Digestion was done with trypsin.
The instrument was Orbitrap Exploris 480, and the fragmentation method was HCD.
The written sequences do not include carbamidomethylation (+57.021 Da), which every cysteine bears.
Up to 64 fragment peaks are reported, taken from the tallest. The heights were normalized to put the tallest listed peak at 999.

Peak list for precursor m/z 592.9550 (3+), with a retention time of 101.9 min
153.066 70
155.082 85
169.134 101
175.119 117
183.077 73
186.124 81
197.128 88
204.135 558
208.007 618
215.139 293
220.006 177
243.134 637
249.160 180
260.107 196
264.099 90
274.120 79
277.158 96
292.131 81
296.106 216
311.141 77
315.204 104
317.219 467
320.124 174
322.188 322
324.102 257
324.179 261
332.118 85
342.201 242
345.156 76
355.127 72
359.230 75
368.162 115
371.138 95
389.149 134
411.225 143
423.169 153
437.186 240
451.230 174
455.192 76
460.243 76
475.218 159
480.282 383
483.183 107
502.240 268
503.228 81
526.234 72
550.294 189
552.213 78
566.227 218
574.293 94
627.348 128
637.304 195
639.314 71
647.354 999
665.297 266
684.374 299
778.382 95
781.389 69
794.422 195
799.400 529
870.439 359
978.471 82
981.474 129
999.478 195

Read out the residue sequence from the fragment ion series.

The neutral mass calculated from the precursor m/z 592.9550 and charge 3+ is 1775.843 Da.

y ions, from the C-terminus, starting at water plus a proton (19.018):
y2 204.135: +185.117 = possibly G + K
y3 317.219: +113.084 = L/I
y4 480.282: +163.063 = Y
y5 627.348: +147.066 = F
y6 684.374: +57.026 = G
y7 799.400: +115.026 = possibly D
y8 870.439: +71.039 = A
y9 999.478: +129.039 = E
Subtracting the last y ion from MH+: 777.37 = residues left unassigned

From a start of one proton (1.007), the b ions read from the N-terminal end:
b2 243.134: +242.127 = possibly E + L/I, or K + N
b3 342.201: +99.067 = V
b5 665.297: +323.096 = possibly C(+57.02) + Y
b6 778.382: +113.085 = L/I
b8 978.471: +200.089 = possibly A + E

What the steps support is <gap 242.127>V<gap 323.096>LEA<gap 115.026>GFYL<gap 185.117>; they leave the rest open. Mass does not tell L from I, so L stands for either.

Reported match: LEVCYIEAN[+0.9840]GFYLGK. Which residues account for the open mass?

242.127 = LE (calculated 242.127)
323.096 = C[+57.0215]Y (calculated 323.094)
115.026 = N[+0.9840] (calculated 115.027)
185.117 = GK (calculated 185.116)
Calculated mass 1775.844 Da; observed 1775.843 Da.

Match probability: 99%
Peaks accounted for:
243.134 b_2
204.135 y_2
799.400 y_7
317.219 y_3
480.282 y_4
870.439 y_8
684.374 y_6
215.139 a_2
665.297 b_5
342.201 b_3
437.186 CYI internal
566.227 CYIE internal
637.304 a_5
999.478 y_9
320.124 N[+0.9840]GF internal
423.169 VCY internal
389.149 EVC internal
981.474 y_9-18
627.348 y_5
368.162 GFY internal
371.138 EVC-18 internal
778.382 b_6
978.471 b_8
186.124 y_2-18
552.213 EVCY internal